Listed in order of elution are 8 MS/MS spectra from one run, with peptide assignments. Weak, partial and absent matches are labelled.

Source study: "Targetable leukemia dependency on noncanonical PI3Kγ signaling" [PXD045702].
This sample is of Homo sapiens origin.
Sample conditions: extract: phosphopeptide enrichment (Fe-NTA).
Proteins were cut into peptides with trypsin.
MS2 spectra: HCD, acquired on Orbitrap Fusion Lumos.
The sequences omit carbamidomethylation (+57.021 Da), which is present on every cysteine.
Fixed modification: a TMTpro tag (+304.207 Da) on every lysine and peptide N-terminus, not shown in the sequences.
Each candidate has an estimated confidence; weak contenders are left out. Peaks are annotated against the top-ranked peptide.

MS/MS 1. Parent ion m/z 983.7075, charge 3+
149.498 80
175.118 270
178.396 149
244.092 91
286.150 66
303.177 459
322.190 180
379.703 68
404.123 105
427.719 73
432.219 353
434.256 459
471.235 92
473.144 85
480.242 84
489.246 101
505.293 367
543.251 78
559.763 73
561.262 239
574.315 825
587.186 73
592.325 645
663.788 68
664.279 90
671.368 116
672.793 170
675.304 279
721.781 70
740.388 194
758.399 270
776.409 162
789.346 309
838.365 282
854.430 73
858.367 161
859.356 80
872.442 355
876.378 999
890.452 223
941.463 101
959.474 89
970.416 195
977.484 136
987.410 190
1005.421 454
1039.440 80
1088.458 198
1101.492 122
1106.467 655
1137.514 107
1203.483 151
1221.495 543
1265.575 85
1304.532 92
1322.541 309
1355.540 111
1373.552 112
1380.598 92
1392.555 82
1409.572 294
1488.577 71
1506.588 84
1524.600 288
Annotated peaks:
175.118 → y1
244.092 → int(QD)
286.150 → y2-NH3
303.177 → y2
404.123 → int(CQD)
432.219 → y3
434.256 → b1
505.293 → b2
543.251 → y4-H2O
561.262 → y4
574.315 → b3-H2O
592.325 → b3
671.368 → b4-H2O
675.304 → y5
758.399 → b5-H2O
776.409 → b5
789.346 → y6
858.367 → y7-H2O
859.356 → y7-NH3
872.442 → b6-H2O
876.378 → y7
890.452 → b6
959.474 → b7-H2O
977.484 → b7
987.410 → y8-H2O
1005.421 → y8
1088.458 → y9-H2O
1106.467 → y9
1137.514 → b8
1203.483 → y10-H2O
1221.495 → y10
1265.575 → b9
1304.532 → y11-H3PO4
1380.598 → b10
Peptide: EASPSNSCQDS[Phospho]T[Phospho]DTESNNEEQR
Estimated probability: 0.55
Other candidates: EASPS[Phospho]NS[Phospho]CQDSTDTESNNEEQR (confidence 0.35); EAS[Phospho]PSNS[Phospho]CQDSTDTESNNEEQR (confidence 0.05)
Same sequence; the site is what is uncertain.
Protein: DNA-binding protein Ikaros (IKZF1, Q13422)
Protein's organism: Homo sapiens

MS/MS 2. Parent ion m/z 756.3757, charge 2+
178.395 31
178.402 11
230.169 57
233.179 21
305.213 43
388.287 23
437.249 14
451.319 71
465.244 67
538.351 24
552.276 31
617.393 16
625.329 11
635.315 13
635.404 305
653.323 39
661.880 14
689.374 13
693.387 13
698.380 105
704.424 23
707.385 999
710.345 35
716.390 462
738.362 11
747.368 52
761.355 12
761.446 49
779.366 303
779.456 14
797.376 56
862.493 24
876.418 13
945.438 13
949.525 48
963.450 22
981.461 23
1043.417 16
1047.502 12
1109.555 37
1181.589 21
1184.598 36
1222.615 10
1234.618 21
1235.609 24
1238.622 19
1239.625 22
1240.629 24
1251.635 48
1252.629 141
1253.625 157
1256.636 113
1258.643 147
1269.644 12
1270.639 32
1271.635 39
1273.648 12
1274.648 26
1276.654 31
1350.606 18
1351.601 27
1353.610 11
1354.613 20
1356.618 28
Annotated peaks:
305.213 → intact tag
437.249 → a1
451.319 → y1
465.244 → b1
538.351 → y2
552.276 → b2
617.393 → y3-H2O
625.329 → a3
635.315 → b3-H2O
635.404 → y3
653.323 → b3
704.424 → y4-H3PO4
707.385 → precursor-H3PO4++
710.345 → b4
747.368 → precursor-H2O++
761.446 → y5-H3PO4
779.366 → b5-H3PO4
862.493 → y6-H3PO4
876.418 → b6-H3PO4
949.525 → y7-H3PO4
963.450 → b7-H3PO4
1043.417 → b7-H2O
1047.502 → y7
Peptide: CSTGS[Phospho]PSK
Estimated probability: 0.99
Calculated monoisotopic mass: 1510.7348 Da
Intensity explained: 53%
Cleavages seen: 7 of 7
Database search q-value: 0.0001
Protein: Centrosomal protein of 170 kDa (CEP170, Q5SW79)
Protein's organism: Homo sapiens
Residues whose order the peaks leave open: none

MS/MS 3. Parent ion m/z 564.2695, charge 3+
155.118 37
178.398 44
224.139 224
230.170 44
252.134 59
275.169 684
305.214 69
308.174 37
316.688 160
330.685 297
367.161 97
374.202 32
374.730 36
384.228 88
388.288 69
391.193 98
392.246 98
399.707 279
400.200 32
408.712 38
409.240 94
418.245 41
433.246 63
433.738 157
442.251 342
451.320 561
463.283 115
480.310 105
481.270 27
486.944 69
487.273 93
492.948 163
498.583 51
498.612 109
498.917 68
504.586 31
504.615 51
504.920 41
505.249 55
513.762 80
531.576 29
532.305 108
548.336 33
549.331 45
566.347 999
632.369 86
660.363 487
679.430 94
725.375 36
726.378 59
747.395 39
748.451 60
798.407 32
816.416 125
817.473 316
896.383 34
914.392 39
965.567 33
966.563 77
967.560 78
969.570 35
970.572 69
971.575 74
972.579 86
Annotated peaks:
305.214 → intact tag
374.730 → y4-H3PO4++
392.246 → b1
418.245 → y5-H3PO4++
451.320 → y1
463.283 → b2
532.305 → b3-H3PO4
548.336 → y2-H2O
566.347 → y2
660.363 → b4-H3PO4
679.430 → y3
747.395 → b5-H3PO4
748.451 → y4-H3PO4
914.392 → b6-H3PO4
Peptide: SAS[Phospho]QSS[Phospho]LDK
Estimated probability: 0.99
Calculated monoisotopic mass: 1689.7873 Da
Intensity explained: 35%
Cleavages seen: 5 of 8
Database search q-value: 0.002
Protein: C-Jun-amino-terminal kinase-interacting protein 4 (SPAG9, O60271)
Protein's organism: Homo sapiens
Residues whose order the peaks leave open: S3-S6

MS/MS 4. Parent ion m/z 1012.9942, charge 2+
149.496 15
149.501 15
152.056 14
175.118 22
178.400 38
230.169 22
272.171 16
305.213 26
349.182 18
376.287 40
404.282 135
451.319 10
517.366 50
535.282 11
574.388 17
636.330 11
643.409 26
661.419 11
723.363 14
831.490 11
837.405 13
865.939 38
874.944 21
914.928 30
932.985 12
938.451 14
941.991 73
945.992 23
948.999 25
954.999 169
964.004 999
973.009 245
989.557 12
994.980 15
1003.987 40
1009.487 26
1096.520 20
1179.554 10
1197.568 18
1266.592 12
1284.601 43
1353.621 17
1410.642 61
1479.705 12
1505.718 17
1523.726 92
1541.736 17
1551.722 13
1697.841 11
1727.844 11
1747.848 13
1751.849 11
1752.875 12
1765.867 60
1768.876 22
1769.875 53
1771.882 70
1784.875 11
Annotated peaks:
175.118 → y1
305.213 → intact tag
349.182 → y3
376.287 → a1
404.282 → b1
517.366 → b2
535.282 → y5
574.388 → b3
636.330 → y6
643.409 → b4-H3PO4
723.363 → y7
831.490 → b6-H3PO4
837.405 → y8
938.451 → y9
964.004 → precursor-H3PO4++
989.557 → b8-H3PO4
1003.987 → precursor-H2O++
1009.487 → y10
1096.520 → y11
1179.554 → y12-H2O
1197.568 → y12
1266.592 → y13-H2O
1284.601 → y13
1353.621 → y14-H3PO4
1410.642 → y15-H3PO4
1523.726 → y16-H3PO4
1752.875 → b16-H3PO4
Peptide: VLGS[Phospho]STSATNSTSVSSR
Estimated probability: 0.50
Other candidates: VLGSS[Phospho]TSATNSTSVSSR (confidence 0.45)
Same sequence; the site is what is uncertain.
Protein: PCNA-associated factor (PCLAF, Q15004)
Protein's organism: Homo sapiens

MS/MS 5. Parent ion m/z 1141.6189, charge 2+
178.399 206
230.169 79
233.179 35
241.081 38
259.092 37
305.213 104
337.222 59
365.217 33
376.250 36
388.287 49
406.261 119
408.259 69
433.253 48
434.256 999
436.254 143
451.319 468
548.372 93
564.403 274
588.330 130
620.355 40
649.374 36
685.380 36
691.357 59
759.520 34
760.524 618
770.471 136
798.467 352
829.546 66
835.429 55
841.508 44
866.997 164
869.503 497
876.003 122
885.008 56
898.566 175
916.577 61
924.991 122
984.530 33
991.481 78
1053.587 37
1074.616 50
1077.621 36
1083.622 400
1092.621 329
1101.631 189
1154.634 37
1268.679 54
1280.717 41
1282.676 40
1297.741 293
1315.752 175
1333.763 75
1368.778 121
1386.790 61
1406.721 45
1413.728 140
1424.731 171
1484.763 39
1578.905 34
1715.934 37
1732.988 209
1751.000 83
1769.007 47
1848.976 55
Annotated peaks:
305.213 → intact tag
365.217 → int(PGPI)
406.261 → a1
434.256 → b1
436.254 → int(PGPIA)
451.319 → y1
564.403 → y2
588.330 → b3
685.380 → b4
760.524 → y4
770.471 → a5
798.467 → b5
829.546 → y5-H3PO4
841.508 → a6
869.503 → b6
876.003 → y15-H3PO4++
916.577 → y6-H3PO4
924.991 → y15++
1053.587 → b8
1092.621 → precursor-H3PO4++
1154.634 → b9
1268.679 → b10
1315.752 → y10-H3PO4
1386.790 → y11-H3PO4
1413.728 → y10
1424.731 → b12-H3PO4
1484.763 → y11
1751.000 → y15-H3PO4
1848.976 → y15
Peptide: EPGPIAPSTNSS[Phospho]PVLK
Estimated probability: 0.95
Calculated monoisotopic mass: 2281.2216 Da
Intensity explained: 64%
Cleavages seen: 11 of 15
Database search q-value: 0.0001
Protein: Separin (ESPL1, Q14674)
Protein's organism: Homo sapiens
Residues whose order the peaks leave open: P2-G3, P7-S8, S11-S12, P13-V14

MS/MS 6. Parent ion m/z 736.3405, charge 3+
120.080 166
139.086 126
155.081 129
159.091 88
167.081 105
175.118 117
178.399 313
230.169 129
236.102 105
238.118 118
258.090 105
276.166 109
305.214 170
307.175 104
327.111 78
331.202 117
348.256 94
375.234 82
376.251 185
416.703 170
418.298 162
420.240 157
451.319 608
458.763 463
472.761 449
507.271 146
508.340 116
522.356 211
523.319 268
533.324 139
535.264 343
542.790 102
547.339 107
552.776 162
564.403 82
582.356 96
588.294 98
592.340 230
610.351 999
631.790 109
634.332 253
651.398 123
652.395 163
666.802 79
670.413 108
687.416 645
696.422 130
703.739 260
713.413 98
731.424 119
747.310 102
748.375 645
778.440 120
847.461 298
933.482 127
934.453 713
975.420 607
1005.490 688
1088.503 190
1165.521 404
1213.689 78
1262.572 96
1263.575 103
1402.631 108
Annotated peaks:
120.080 → imm F
159.091 → imm W
175.118 → y1
258.090 → int(PC)
276.166 → y2
305.214 → intact tag
348.256 → a1
375.234 → y3
376.251 → b1
523.319 → b2
535.264 → y4
582.356 → a3
592.340 → b3-H2O
610.351 → b3
631.790 → y10++
634.332 → y5
748.375 → y6
778.440 → b5
847.461 → b6-H3PO4
934.453 → y7
1005.490 → y8
1165.521 → y9
1262.572 → y10
1263.575 → y10 isotope
1402.631 → y12-H3PO4
Peptide: AFSPAS[Phospho]PCAWNVCVTR
Estimated probability: 0.99
Calculated monoisotopic mass: 2206.0025 Da
Intensity explained: 47%
Cleavages seen: 14 of 15
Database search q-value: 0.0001
Residues whose order the peaks leave open: P4-A5

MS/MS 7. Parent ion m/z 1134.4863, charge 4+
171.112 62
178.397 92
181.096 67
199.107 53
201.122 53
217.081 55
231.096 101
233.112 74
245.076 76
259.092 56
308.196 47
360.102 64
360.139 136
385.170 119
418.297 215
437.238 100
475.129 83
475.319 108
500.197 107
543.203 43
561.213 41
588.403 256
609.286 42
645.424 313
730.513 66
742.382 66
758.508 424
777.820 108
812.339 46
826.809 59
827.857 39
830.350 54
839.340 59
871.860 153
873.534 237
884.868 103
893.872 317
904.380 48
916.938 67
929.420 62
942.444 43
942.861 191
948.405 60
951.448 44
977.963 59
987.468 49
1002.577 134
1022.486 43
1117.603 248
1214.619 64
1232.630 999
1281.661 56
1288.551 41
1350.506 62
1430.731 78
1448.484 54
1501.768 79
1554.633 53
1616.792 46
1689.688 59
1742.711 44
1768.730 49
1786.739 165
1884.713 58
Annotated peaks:
171.112 → int(GL)
181.096 → int(PT-H2O)
199.107 → int(PT)
201.122 → int(VT)
217.081 → int(DT)
231.096 → int(TE)
233.112 → y2
245.076 → int(DE)
259.092 → int(EE)
308.196 → int(PPL)
360.102 → int(DED)
360.139 → int(TEE)
385.170 → int(DPTA)
418.297 → b1
437.238 → int(PPLE)
475.129 → int(DEDD)
475.319 → b2
500.197 → int(PTADD)
588.403 → b3
609.286 → int(PPLEGD)
645.424 → b4
730.513 → a5
758.508 → b5
873.534 → b6
893.872 → y16-H3PO4++
942.861 → y16++
948.405 → y8-H3PO4
1002.577 → b7
1117.603 → b8
1214.619 → b9-H2O
1232.630 → b9
1350.506 → y12-H3PO4
1430.731 → b11
1448.484 → y12
1501.768 → b12
1554.633 → y29-H3PO4++
1616.792 → b13
1689.688 → y15-H3PO4
1786.739 → y16-H3PO4
1884.713 → y16
Peptide: LGLGIDEDDPTADDTSAAVTEEMPPLEGDDDTS[Phospho]RMEEVD
Estimated probability: 0.60
Other candidates: LGLGIDEDDPTADDTSAAVTEEMPPLEGDDDT[Phospho]SRMEEVD (confidence 0.30)
Same sequence; the site is what is uncertain.
Protein: Heat shock protein HSP 90-alpha (HSP90AA1, P07900)
Protein's organism: Homo sapiens

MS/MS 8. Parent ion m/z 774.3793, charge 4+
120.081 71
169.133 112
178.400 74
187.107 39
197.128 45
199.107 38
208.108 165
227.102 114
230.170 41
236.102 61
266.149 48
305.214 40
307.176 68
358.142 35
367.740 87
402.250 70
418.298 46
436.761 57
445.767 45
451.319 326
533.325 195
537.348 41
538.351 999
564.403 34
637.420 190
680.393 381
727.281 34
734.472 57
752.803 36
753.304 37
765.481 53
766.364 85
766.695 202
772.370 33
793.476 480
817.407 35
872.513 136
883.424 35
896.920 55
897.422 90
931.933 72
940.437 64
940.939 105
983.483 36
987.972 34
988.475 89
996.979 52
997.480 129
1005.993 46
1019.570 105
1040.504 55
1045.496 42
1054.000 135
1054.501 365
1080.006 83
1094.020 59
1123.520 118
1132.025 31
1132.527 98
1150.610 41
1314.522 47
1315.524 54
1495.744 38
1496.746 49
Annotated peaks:
120.081 → imm F
169.133 → int(PV-CO)
187.107 → int(VS)
197.128 → int(PV)
199.107 → int(PE-CO)
227.102 → int(PE)
305.214 → intact tag
358.142 → int(PEM)
367.740 → y4++
402.250 → y5-H3PO4++
418.298 → b1
445.767 → y6-H3PO4++
451.319 → y1
533.325 → b2
538.351 → y2
637.420 → y3
680.393 → b3
734.472 → y4
765.481 → a4
793.476 → b4
872.513 → b5-H2O
896.920 → b12++
897.422 → b12++ isotope
940.437 → b13++
940.939 → b13++ isotope
987.972 → b14-H2O++
996.979 → b14++
1019.570 → b6
1045.496 → b15-NH3++
1054.000 → b15++
1132.025 → b17-H3PO4++
1150.610 → b7
1495.744 → b10
1496.746 → b10 isotope
Peptide: LDFLPEMMVDHCSLNSS[Phospho]PVSK
Estimated probability: 0.95
Calculated monoisotopic mass: 3093.4872 Da
Intensity explained: 65%
Cleavages seen: 15 of 20
Protein: Isoform 4 of CUGBP Elav-like family member 1 (CELF1, Q92879-4)
Protein's organism: Homo sapiens
Residues whose order the peaks leave open: P5-E6, M8-D10, H11-C12, S16-S17